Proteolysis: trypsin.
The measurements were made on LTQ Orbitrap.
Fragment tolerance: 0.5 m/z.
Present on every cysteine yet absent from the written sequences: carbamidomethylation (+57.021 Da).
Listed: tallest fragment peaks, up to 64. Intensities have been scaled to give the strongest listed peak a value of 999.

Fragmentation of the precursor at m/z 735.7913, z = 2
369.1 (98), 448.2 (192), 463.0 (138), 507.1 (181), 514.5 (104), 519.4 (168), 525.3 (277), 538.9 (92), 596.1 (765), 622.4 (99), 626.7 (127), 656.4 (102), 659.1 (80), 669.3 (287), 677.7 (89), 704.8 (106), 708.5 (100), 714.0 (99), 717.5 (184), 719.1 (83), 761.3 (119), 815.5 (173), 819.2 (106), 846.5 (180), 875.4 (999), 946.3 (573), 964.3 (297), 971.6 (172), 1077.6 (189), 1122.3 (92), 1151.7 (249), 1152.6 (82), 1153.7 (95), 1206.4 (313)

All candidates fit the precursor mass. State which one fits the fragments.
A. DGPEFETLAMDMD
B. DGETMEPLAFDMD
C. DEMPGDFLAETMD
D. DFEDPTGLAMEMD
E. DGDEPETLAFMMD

Choose D, DFEDPTGLAMEMD. The b and y ions that match come to 1 for A, 1 for B, 1 for C, 9 for D and 2 for E.

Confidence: very high
Peak identities: 507.1 b4, 596.1 y5, 875.4 b8, 946.3 b9, 964.3 y9, 1206.4 b11